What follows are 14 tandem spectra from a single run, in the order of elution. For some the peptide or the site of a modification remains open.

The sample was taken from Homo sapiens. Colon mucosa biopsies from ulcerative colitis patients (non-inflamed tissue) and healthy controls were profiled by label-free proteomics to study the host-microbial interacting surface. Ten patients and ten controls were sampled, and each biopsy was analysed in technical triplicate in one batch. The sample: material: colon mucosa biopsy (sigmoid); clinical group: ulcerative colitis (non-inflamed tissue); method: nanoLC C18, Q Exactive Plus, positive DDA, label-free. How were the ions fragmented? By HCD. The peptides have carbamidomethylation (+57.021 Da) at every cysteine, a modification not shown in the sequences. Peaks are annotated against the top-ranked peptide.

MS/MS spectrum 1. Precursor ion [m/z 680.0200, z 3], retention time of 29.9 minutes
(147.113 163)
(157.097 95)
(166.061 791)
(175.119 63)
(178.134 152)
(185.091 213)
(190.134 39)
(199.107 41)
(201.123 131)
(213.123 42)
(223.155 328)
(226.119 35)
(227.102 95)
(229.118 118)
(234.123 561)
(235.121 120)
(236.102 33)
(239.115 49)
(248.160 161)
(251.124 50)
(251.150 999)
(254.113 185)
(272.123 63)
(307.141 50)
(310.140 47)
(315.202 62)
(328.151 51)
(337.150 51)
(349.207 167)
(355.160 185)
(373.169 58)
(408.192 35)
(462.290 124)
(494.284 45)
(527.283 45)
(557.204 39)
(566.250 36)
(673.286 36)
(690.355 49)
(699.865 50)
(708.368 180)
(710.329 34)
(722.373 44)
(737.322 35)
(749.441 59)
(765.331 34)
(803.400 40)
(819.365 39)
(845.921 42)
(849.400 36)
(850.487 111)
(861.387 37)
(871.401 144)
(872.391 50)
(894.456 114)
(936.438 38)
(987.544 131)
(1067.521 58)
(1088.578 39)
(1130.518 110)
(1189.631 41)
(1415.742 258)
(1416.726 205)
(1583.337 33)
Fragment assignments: {"y1": 147.11, "int. PS-CO": 157.10, "int. PS": 185.09, "int. TP": 199.11, "int. TV": 201.12, "a2": 223.16, "int. PE": 227.10, "int. TH": 239.12, "y2": 248.16, "b2": 251.15, "int. PSS-H2O": 254.11, "int. PSS": 272.12, "int. TPE-H2O": 310.14, "int. TPE": 328.15, "y3": 349.21, "int. PSST": 373.17, "y4": 462.29, "y9++": 494.28, "y13-NH3++": 699.87, "y13++": 708.37, "y7": 749.44, "y16++": 845.92, "b8": 849.40, "y8": 850.49, "y17++": 894.46, "y9": 987.54, "y10": 1088.58, "y11": 1189.63, "y13": 1415.74}
Candidates:
1. IHPSSTPETTHTSTVLTTK	99%
Modifications: none
Matched intensity: 54%
Bonds covered: 12 of 18
Measured neutral mass: 2037.038 Da

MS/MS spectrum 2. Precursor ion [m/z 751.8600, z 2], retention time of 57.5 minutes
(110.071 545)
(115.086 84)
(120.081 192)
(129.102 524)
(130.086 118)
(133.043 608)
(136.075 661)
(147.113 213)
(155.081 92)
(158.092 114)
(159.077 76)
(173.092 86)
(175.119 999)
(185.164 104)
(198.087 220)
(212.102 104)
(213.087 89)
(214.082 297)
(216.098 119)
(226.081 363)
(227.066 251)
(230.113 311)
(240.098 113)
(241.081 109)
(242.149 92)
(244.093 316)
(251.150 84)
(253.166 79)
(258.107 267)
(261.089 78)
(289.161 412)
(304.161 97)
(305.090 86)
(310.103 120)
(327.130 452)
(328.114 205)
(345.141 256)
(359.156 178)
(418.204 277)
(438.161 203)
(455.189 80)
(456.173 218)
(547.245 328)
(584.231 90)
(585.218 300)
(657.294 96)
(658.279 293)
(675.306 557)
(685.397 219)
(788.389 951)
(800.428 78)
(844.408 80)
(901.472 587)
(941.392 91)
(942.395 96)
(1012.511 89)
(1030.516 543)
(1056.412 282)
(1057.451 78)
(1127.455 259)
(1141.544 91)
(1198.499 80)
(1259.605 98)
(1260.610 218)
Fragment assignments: {"y1-NH3": 158.09, "y1": 175.12, "int. TQ-H2O": 212.10, "a2": 216.10, "b2-H2O": 226.08, "b2-NH3": 227.07, "int. TQ": 230.11, "int. QE-H2O": 240.10, "int. LQ": 242.15, "b2": 244.09, "int. QE": 258.11, "y2": 289.16, "b3-H2O": 327.13, "b3-NH3": 328.11, "b3": 345.14, "int. TQE": 359.16, "y3": 418.20, "b4-H2O": 455.19, "b4-NH3": 456.17, "y4": 547.25, "b5-H2O": 584.23, "b5-NH3": 585.22, "y5-H2O": 657.29, "y5-NH3": 658.28, "y5": 675.31, "y6": 788.39, "y7": 901.47, "y8-H2O": 1012.51, "y8": 1030.52, "y9-NH3": 1141.54}
Candidates:
1. QDTQELLQEENR	99%
Modifications: none
Matched intensity: 59%
Bonds covered: 10 of 11
Measured neutral mass: 1501.705 Da

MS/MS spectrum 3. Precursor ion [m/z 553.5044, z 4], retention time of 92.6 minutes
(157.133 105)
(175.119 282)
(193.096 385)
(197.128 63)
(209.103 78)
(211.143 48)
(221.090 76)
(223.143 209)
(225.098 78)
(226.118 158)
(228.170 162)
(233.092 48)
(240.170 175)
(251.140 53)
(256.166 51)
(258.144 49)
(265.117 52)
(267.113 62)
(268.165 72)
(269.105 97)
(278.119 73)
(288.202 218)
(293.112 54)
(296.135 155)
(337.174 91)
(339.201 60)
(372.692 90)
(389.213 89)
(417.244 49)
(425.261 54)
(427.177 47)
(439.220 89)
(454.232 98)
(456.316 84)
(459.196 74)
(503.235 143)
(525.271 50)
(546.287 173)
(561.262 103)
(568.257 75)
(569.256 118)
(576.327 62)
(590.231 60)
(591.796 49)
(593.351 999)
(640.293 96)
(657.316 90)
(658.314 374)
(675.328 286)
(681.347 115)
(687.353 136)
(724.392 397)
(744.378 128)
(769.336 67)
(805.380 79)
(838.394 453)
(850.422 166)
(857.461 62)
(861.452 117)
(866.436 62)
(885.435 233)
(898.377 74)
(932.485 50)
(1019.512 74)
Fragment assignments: {"y1": 175.12, "y2": 288.20, "int. SAH": 296.14, "int. PQL": 339.20, "y3": 425.26, "int. SAHM": 427.18, "int. PQLD": 454.23, "int. YSAH": 459.20, "b5": 525.27, "int. PQLDD": 569.26, "y5-NH3": 576.33, "y10++": 591.80, "y5": 593.35, "b6": 640.29, "y11++": 657.32, "y6": 724.39, "b7": 769.34, "y7": 861.45, "b8": 898.38, "y8": 932.49, "y9": 1019.51}
Candidates:
1. APQLDDEEMYSAHMPAHLR	99%
Modifications: none
Matched intensity: 38%
Bonds covered: 13 of 18
Measured neutral mass: 2209.988 Da

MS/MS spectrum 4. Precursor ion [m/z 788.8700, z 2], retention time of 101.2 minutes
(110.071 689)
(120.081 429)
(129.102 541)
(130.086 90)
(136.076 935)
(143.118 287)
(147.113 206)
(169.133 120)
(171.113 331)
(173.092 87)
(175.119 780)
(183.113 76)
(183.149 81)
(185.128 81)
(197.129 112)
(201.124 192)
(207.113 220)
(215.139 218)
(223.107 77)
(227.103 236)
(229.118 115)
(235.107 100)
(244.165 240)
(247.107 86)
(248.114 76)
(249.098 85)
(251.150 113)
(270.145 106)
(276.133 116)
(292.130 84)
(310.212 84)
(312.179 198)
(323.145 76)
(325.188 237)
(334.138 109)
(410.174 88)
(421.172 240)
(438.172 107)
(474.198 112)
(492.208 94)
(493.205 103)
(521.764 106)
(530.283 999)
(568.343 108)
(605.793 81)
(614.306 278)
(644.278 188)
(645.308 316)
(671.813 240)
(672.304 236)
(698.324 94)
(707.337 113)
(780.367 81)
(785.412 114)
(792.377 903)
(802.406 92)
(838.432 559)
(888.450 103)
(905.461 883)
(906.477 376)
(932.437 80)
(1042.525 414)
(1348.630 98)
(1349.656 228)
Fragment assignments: {"immonium H": 110.07, "immonium F": 120.08, "immonium Y": 136.08, "y1": 175.12, "a2": 207.11, "b2": 235.11, "int. HL": 251.15, "y2": 312.18, "int. GQH": 323.15, "int. DFA": 334.14, "int. FDF": 410.17, "int. N(deam)GQH": 438.17, "y8++": 521.76, "y4": 530.28, "y10-NH3++": 605.79, "y10++": 614.31, "y5": 645.31, "y11++": 671.81, "y12-H2O++": 698.32, "y12++": 707.34, "precursor-NH3++": 780.37, "y6": 792.38, "y7-NH3": 888.45, "y7": 905.46, "b8": 932.44, "y8": 1042.53}
Candidates:
1. YAN(deam)GQHLFDFAHR	99%
Modifications: deamidation on N3
Matched intensity: 57%
Bonds covered: 10 of 12
Measured neutral mass: 1575.725 Da

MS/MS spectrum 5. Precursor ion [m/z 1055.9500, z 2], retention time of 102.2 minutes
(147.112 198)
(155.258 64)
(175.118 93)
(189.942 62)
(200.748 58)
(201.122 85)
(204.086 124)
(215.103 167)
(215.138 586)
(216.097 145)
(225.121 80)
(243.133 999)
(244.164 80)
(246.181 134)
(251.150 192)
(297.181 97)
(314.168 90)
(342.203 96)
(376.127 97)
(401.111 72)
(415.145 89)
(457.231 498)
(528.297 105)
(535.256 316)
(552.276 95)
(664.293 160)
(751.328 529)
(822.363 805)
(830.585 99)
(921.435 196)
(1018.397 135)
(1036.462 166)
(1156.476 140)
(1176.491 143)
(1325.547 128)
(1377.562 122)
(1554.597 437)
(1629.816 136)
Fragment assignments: {"y1": 147.11, "int. VD": 215.10, "a2": 215.14, "b2-H2O": 225.12, "b2": 243.13, "y2": 246.18, "int. VDV": 314.17, "b3": 342.20, "b4": 457.23, "y4": 535.26, "y5": 664.29, "y6": 751.33, "y7": 822.36, "y8": 921.44, "y9": 1036.46, "y13": 1554.60}
Candidates:
1. LEVDVDDCQDVASECEVK with an M+1 precursor	90%
Modifications: only the fixed ones
Matched intensity: 70%
Bonds covered: 12 of 17
Measured neutral mass: 2109.885 Da (M+1 peak)

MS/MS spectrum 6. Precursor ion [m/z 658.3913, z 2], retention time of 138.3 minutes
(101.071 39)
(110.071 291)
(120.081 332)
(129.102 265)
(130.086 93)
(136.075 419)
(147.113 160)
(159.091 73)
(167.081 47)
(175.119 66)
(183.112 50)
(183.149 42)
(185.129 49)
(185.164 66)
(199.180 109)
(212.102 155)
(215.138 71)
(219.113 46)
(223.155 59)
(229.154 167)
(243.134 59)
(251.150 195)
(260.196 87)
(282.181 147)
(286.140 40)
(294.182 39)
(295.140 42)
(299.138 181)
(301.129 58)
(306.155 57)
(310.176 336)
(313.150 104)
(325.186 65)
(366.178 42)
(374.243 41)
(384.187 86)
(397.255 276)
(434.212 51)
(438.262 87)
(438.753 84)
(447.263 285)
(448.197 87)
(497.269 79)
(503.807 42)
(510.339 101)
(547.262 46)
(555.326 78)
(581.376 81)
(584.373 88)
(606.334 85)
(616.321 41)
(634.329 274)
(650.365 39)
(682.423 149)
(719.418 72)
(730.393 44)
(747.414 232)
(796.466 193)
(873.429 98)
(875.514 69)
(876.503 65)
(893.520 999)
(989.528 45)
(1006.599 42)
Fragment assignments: {"immonium Q": 101.07, "immonium H": 110.07, "y1-H2O": 129.10, "y1-NH3": 130.09, "y1": 147.11, "a2": 183.11, "int. AL": 185.13, "int. PN": 212.10, "int. LH-CO": 223.16, "int. LH": 251.15, "y2": 260.20, "a3": 282.18, "int. PNT-H2O": 295.14, "b3": 310.18, "int. PNT": 313.15, "int. LPN": 325.19, "int. PNTA": 384.19, "y3": 397.26, "y8-H2O++": 438.26, "y8-NH3++": 438.75, "y8++": 447.26, "int. PNTAL": 497.27, "y9++": 503.81, "y4": 510.34, "y5": 581.38, "int. PNTALH": 634.33, "y6": 682.42, "y7": 796.47, "y8-H2O": 875.51, "y8": 893.52, "y9": 1006.60}
Candidates:
1. (pyro)-QVVLPNTALHLK	99%
Modifications: cyclisation to pyroglutamate on the N-terminus
Matched intensity: 62%
Bonds covered: 9 of 11
Measured neutral mass: 1314.768 Da

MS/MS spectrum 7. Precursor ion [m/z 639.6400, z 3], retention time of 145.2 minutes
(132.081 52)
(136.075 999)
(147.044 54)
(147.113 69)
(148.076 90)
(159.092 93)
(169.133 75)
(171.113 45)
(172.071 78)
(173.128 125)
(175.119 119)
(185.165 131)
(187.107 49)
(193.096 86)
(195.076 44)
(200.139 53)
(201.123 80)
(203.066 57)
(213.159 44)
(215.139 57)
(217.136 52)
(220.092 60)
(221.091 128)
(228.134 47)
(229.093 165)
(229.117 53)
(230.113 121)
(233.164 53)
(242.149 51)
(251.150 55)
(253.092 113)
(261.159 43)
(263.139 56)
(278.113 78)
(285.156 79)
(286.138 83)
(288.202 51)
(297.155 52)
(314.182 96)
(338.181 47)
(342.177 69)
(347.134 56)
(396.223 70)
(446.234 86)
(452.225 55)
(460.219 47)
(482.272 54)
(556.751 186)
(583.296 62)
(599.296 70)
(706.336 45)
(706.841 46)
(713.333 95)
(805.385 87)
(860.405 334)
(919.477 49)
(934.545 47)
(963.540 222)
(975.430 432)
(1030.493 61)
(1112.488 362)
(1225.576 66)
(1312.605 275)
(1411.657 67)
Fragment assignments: {"immonium Y": 136.08, "int. GN": 172.07, "int. SI-CO": 173.13, "y1": 175.12, "int. LV-CO": 185.17, "int. VS": 187.11, "a2": 193.10, "int. NL-CO": 200.14, "int. SI": 201.12, "int. LV": 213.16, "b2": 221.09, "int. NL": 228.13, "int. GGN": 229.09, "int. IH": 251.15, "int. HD": 253.09, "b3": 278.11, "int. GNL": 285.16, "y2": 338.18, "int. GGNL": 342.18, "y3": 452.23, "y8++": 556.75, "y4": 599.30, "y11++": 706.34, "y11++ M+1": 706.84, "y5": 713.33, "y6": 860.41, "y7": 975.43, "y8": 1112.49, "y9": 1225.58, "y10": 1312.61}
Candidates:
1. YGGNLVSIHDFNFNYR with an M+1 precursor	85%
Modifications: none
Matched intensity: 66%
Bonds covered: 13 of 15
Measured neutral mass: 1915.898 Da (M+1 peak)

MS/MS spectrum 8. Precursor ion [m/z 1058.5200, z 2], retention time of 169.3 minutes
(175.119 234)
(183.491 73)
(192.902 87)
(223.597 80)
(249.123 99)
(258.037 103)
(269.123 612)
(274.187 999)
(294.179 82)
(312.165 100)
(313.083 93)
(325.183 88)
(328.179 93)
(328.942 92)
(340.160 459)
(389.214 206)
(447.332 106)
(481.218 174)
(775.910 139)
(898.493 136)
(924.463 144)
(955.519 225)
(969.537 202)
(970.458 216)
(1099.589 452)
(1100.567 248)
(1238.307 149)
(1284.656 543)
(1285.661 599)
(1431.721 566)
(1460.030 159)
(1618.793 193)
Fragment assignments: {"y1": 175.12, "int. PGN": 269.12, "y2": 274.19, "int. APGN": 340.16, "y3": 389.21, "y8": 898.49, "y9": 955.52, "y19-NH3++": 970.46, "y13": 1284.66, "y13 M+1": 1285.66, "y14": 1431.72}
Candidates:
1. SAPGNAWFGQGSGPIALDDVR with an M+1 precursor	90%
Modifications: none
Matched intensity: 62%
Bonds covered: 7 of 20
Measured neutral mass: 2115.025 Da (M+1 peak)

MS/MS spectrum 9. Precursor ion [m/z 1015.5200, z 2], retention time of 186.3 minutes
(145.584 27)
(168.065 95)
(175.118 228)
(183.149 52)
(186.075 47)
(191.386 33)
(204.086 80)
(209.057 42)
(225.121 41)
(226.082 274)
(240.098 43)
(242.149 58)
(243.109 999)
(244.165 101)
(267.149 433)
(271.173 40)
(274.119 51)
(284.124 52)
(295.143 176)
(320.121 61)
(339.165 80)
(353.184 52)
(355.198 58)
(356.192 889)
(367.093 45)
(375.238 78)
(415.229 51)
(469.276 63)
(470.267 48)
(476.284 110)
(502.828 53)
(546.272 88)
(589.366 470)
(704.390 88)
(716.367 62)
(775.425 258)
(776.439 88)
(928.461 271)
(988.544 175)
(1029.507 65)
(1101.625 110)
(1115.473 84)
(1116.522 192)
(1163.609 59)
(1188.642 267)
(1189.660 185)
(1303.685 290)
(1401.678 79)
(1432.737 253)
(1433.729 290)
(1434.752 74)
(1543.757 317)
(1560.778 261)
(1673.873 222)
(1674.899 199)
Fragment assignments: {"y1": 175.12, "b2-NH3": 226.08, "int. QL": 242.15, "b2": 243.11, "y2-NH3": 271.17, "b3-NH3": 339.17, "b3": 356.19, "y3": 375.24, "b4": 469.28, "y4": 476.28, "y5": 589.37, "y6": 704.39, "y7": 775.43, "y9": 988.54, "y10": 1101.63, "y11": 1188.64, "y12": 1303.69, "y13": 1432.74, "y13 M+1": 1433.73, "y14-NH3": 1543.76, "y14": 1560.78, "y15": 1673.87}
Candidates:
1. NQLLQEDSLNVADLTSLR with an M+1 precursor	90%
Modifications: none
Matched intensity: 65%
Bonds covered: 14 of 17
Measured neutral mass: 2029.025 Da (M+1 peak)

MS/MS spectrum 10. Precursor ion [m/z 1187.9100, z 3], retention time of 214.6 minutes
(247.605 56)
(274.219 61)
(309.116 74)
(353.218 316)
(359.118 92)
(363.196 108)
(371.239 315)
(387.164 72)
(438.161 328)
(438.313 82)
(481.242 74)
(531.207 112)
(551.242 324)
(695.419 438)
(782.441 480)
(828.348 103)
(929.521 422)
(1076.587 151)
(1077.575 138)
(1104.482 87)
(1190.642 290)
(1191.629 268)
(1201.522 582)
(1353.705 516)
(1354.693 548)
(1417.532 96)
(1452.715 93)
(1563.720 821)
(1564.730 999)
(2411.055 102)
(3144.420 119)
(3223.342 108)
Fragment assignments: {"int. END": 359.12, "y3": 371.24, "b4-H2O": 438.16, "y6": 695.42, "y7": 782.44, "y8": 929.52, "y9": 1076.59, "y10": 1190.64, "y11": 1353.71}
Candidates:
1. TGHCVHMRGLPYRATENDIYNFFSPLNPVR	60%
Measured neutral mass: 3560.708 Da

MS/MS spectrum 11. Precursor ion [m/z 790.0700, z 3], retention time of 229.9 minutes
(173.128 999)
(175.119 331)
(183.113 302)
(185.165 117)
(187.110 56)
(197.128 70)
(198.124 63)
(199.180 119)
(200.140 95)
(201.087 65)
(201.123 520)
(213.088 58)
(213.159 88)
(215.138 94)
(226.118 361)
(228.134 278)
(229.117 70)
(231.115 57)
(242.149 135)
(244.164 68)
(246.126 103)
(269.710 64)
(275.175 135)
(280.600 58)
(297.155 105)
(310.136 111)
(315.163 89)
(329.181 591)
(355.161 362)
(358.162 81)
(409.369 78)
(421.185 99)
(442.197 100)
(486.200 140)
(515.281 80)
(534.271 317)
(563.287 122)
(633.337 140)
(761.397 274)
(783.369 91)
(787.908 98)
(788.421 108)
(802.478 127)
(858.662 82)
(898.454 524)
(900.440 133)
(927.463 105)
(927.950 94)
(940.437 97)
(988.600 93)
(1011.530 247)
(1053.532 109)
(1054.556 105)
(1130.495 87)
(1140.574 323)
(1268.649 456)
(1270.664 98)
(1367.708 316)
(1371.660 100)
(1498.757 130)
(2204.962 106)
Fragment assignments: {"a2": 173.13, "y1": 175.12, "b2-H2O": 183.11, "int. VL-CO": 185.17, "int. PQ-CO": 198.12, "int. QV-CO": 200.14, "b2": 201.12, "int. VL": 213.16, "int. PQ": 226.12, "int. QV": 228.13, "int. MV": 231.12, "int. LQ": 242.15, "int. QVS-H2O": 297.16, "int. QVS": 315.16, "b3": 329.18, "int. PQE": 355.16, "y3": 421.19, "int. PQEM": 486.20, "b5": 515.28, "y4": 534.27, "y5": 633.34, "y6": 761.40, "y7": 898.45, "y8": 1011.53, "y9": 1140.57, "y10": 1268.65, "y11": 1367.71, "y12": 1498.76}
Candidates:
1. SLQVSPQEMVQEIHQVLMDR with an M+1 precursor	90%
Modifications: none
Matched intensity: 71%
Bonds covered: 14 of 19
Measured neutral mass: 2367.188 Da (M+1 peak)

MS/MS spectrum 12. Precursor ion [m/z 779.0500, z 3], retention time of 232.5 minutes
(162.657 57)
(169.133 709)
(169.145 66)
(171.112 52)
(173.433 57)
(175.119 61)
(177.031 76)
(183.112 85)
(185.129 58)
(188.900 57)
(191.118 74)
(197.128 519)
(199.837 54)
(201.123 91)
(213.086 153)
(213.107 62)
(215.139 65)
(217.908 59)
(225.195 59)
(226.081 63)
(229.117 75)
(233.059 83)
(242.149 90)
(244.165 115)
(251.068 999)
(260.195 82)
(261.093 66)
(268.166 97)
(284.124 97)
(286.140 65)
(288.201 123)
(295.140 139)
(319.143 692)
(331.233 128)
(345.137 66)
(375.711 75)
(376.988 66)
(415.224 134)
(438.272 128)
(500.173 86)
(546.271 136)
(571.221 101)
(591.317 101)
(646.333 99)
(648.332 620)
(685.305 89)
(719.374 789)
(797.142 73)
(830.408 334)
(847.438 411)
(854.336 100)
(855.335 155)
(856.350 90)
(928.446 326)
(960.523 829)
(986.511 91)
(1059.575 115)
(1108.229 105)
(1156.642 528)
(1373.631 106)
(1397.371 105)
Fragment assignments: {"y2": 260.20, "int. APV": 268.17, "y3": 331.23, "int. PVIQ": 438.27, "y5": 591.32, "y6": 648.33, "y7": 719.37, "y8-NH3": 830.41, "y8": 847.44, "y9": 960.52, "y10": 1059.58, "y11": 1156.64}
Candidates:
1. ADSNENETVFAPVIQAGMEALK with an M+1 precursor	90%
Modifications: none
Matched intensity: 37%
Bonds covered: 9 of 21
Measured neutral mass: 2334.128 Da (M+1 peak)

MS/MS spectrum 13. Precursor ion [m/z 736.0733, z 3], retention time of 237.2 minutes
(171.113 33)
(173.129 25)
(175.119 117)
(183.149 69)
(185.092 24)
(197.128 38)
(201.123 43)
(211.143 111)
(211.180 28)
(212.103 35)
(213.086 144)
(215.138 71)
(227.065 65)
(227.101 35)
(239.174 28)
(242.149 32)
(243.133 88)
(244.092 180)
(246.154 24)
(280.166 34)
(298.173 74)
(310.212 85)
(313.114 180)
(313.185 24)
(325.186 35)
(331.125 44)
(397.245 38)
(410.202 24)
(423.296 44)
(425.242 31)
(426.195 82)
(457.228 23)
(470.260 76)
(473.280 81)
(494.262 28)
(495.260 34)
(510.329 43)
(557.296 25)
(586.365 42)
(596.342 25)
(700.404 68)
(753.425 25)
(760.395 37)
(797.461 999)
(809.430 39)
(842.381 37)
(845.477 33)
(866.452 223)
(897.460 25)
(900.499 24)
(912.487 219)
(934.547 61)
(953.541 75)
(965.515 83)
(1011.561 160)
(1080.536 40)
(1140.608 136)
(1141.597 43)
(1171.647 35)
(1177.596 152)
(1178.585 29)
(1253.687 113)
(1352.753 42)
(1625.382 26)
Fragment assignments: {"int. AV": 171.11, "int. SL-CO": 173.13, "y1": 175.12, "int. PL-CO": 183.15, "int. SP": 185.09, "int. SL": 201.12, "int. PL": 211.14, "int. PN": 212.10, "int. DP": 213.09, "int. LE-CO": 215.14, "b2-NH3": 227.07, "int. IQ": 242.15, "int. LE": 243.13, "b2": 244.09, "int. LSP-H2O": 280.17, "int. LSP": 298.17, "int. PLV": 310.21, "b3-H2O": 313.11, "int. IQA": 313.19, "int. PNI": 325.19, "b3": 331.13, "int. SPLV": 397.25, "int. PLVL": 423.30, "b4-H2O": 426.20, "int. LEVD": 457.23, "y4": 473.28, "b5": 557.30, "y5": 586.37, "y6": 700.40, "y7": 797.46, "y8": 912.49, "b9": 953.54, "y9": 1011.56, "y10": 1140.61, "y11": 1253.69, "y12": 1352.75}
Candidates:
1. N(deam)QSLLSPLVLEVDPNIQAVR	60%
2. NQ(deam)SLLSPLVLEVDPNIQAVR	40%
The fragments leave the site open.
Measured neutral mass: 2205.198 Da

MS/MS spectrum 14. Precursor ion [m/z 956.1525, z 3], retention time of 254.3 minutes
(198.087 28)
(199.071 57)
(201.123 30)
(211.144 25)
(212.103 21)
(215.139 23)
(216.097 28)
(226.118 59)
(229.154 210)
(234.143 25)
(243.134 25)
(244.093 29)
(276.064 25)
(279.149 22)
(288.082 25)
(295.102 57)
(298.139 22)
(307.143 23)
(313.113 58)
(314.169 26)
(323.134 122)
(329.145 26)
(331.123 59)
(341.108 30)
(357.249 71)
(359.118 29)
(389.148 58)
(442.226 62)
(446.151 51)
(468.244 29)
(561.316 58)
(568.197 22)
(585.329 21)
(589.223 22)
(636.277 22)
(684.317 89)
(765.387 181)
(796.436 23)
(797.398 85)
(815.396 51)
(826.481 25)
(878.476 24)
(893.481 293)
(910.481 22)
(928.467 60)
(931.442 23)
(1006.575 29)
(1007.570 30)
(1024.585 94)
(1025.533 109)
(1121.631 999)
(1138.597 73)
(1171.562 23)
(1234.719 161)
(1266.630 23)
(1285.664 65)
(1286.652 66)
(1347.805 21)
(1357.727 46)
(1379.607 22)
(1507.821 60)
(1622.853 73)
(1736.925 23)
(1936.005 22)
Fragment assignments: {"int. ASG-H2O": 198.09, "y2-H2O": 211.14, "int. TL": 215.14, "int. ASG": 216.10, "y2": 229.15, "int. LE": 243.13, "int. GN(deam)A": 244.09, "int. DC": 276.06, "b3": 288.08, "int. LEA": 314.17, "a4": 331.12, "b4-H2O": 341.11, "y3": 357.25, "b4": 359.12, "int. LDC": 389.15, "int. PTDK": 442.23, "b5": 446.15, "y10++": 561.32, "y7": 826.48, "b10": 931.44, "y9-H2O": 1006.58, "y9-NH3": 1007.57, "y9": 1024.59, "y10": 1121.63, "y11": 1234.72, "y12": 1347.81, "y13": 1507.82, "y14": 1622.85, "y17": 1936.01}
Candidates:
1. DGN(deam)ASGTTLLEALDCILPPTRPTDKPL	99%
Modifications: deamidation on N3
Matched intensity: 56%
Bonds covered: 13 of 26
Measured neutral mass: 2865.436 Da